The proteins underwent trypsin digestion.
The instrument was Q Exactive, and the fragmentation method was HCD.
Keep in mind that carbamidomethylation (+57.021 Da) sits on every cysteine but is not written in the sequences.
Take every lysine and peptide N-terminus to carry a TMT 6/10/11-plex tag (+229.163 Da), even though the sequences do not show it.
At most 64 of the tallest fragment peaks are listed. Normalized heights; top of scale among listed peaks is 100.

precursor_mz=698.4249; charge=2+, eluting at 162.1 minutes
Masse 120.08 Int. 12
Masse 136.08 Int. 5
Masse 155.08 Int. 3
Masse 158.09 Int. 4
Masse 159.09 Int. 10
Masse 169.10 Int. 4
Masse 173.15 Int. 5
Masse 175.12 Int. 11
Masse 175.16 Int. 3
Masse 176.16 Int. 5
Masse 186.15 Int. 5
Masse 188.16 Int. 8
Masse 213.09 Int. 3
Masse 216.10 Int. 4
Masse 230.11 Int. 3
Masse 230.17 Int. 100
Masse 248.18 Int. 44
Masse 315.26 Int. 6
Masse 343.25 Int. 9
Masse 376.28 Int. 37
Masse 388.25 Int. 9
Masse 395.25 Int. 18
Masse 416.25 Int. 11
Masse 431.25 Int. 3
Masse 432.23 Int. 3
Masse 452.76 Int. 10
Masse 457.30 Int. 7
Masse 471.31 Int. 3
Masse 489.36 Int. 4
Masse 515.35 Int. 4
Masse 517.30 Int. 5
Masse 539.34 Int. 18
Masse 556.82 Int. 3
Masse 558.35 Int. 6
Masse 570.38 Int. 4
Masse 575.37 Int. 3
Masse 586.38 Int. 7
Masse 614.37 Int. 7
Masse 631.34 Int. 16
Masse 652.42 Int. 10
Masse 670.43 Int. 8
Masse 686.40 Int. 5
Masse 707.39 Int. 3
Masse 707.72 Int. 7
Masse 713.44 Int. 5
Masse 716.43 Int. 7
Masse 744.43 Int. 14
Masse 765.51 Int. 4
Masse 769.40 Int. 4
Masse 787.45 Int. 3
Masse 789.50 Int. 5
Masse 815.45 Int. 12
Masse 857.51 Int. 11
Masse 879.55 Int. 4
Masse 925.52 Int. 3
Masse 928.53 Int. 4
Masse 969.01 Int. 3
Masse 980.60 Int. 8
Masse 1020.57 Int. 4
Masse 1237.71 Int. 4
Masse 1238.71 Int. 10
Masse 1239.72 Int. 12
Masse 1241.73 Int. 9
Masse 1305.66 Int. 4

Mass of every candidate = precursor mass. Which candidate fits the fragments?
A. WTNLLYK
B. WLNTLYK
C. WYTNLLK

A.

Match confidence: near certain
Matched peaks: 136.08 immonium Y; 159.09 immonium W; 230.17 whole tag; 376.28 y1; 388.25 a1; 416.25 b1; 517.30 b2; 539.34 y2; 631.34 b3; 652.42 y3; 716.43 a4; 744.43 b4; 765.51 y4; 857.51 b5; 879.55 y5; 980.60 y6; 1020.57 b6
Apparently also in the isolation window: LNTQEIFDDWARK, 3+, precursor 698.72. Ions: 457.30 b2; 558.35 b3; 686.40 b4; 789.50 y4; 815.45 b5; 928.53 b6; 1305.66 b9